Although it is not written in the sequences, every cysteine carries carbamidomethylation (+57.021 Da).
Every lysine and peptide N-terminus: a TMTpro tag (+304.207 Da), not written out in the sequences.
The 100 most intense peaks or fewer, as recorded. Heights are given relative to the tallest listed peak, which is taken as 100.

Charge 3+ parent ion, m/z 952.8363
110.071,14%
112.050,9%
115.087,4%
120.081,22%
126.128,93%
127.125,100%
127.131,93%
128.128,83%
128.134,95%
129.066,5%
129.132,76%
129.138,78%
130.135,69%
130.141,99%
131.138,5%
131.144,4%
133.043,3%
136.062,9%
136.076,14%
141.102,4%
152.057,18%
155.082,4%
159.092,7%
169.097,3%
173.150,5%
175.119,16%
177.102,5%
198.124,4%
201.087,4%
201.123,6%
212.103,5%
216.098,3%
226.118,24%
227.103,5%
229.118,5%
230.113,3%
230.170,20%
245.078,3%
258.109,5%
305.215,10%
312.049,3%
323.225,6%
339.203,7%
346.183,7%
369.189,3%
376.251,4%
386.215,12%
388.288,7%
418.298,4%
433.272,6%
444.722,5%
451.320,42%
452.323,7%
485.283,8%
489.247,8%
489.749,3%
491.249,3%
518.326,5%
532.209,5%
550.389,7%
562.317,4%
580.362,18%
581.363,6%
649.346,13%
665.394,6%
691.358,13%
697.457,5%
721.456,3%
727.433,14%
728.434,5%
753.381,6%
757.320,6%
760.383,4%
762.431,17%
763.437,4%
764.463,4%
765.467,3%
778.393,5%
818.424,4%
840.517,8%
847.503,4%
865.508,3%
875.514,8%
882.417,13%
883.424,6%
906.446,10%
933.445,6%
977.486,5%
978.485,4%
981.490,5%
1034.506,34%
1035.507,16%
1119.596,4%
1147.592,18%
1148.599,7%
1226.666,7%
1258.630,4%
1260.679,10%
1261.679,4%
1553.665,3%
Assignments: y1+ (451.320) | y2+ (580.362) | y3+ (727.433) | y4+ (840.517) | y5++ (485.283) | y7+ (1258.630) | b1+ (433.272) | b2+ (562.317) | b3+ (691.358) | b4+ (778.393) | b5+ (906.446) | b6+ (977.486) | b7+ (1034.506) | b8+ (1147.592) | b9+ (1260.679) | b4-H2O+ (760.383) | a8+ (1119.596) | IPQ internal (339.203) | LCEE internal (532.209) | PQLCEE internal (757.320) | immonium F (120.081) | immonium C(cam) (133.043) | tag ion (305.215) | reporter ion (126.128) | reporter ion (127.125) | reporter ion (127.131) | reporter ion (128.128) | reporter ion (128.134) | reporter ion (129.132) | reporter ion (129.138) | reporter ion (130.135) | reporter ion (130.141) | reporter ion (131.138) | reporter ion (131.144) | y1+ 13C (452.323) | y2+ 13C (581.363) | y3+ 13C (728.434) | b6+ 13C (978.485) | b7+ 13C (1035.507) | b8+ 13C (1148.599) | b9+ 13C (1261.679)
Match: QEESQAGIIPQLCEELFEK
Match confidence: very strong, 99%
PTMs: only the fixed ones
Formula: C113[13C]14H204N26[15N]4O41S
Calculated mass: 2855.4872 Da
Intensity explained: 73%
Backbone bonds with an ion: 15 of 18
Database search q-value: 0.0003
Protein: Kinesin-like protein KIF1B (KIF1B, O60333)
Taxon: Homo sapiens
Measured neutral mass: 2855.487 Da

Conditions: Species of origin: Homo sapiens. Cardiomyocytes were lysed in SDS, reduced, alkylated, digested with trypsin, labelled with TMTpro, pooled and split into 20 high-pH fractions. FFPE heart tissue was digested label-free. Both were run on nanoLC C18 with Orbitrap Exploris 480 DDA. For digestion, trypsin was used. Which instrument and fragmentation? Orbitrap Exploris 480 and HCD.